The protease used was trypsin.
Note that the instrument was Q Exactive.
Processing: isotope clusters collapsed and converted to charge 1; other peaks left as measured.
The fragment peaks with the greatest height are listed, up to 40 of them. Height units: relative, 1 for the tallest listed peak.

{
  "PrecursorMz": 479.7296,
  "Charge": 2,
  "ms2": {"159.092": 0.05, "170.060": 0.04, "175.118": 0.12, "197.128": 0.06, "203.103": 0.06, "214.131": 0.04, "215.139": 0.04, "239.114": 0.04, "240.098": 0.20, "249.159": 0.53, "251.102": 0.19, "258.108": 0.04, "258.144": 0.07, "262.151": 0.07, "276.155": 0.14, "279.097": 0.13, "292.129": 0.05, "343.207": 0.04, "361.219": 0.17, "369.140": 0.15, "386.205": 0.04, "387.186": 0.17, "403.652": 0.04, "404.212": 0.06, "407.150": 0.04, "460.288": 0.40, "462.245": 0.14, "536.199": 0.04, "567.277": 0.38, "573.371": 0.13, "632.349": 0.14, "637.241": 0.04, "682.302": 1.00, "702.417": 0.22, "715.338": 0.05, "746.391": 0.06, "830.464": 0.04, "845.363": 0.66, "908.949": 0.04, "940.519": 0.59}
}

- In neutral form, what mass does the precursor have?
  957.445 Da, found by subtracting 1.00728 from the m/z and multiplying the difference by 2.

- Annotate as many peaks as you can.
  [(240.098, "internal-QE-H2O"), (249.159, "a2"), (251.102, "internal-YD-CO"), (258.108, "internal-QE"), (258.144, "y2-H2O"), (276.155, "y2"), (279.097, "internal-YD"), (292.129, "internal-YQ"), (386.205, "y3-H2O"), (387.186, "y3-NH3"), (404.212, "y3"), (536.199, "internal-DYQE"), (567.277, "y4"), (682.302, "y5"), (845.363, "y6")]

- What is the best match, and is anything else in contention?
  LYDYQEK [0.99]

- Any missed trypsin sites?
  None.

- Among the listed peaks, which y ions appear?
  y2, y3, y4, y5 and y6.

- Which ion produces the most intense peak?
  The signal at m/z 682.302 corresponds to y5, namely the last 5 residues (DYQEK), charge 1+.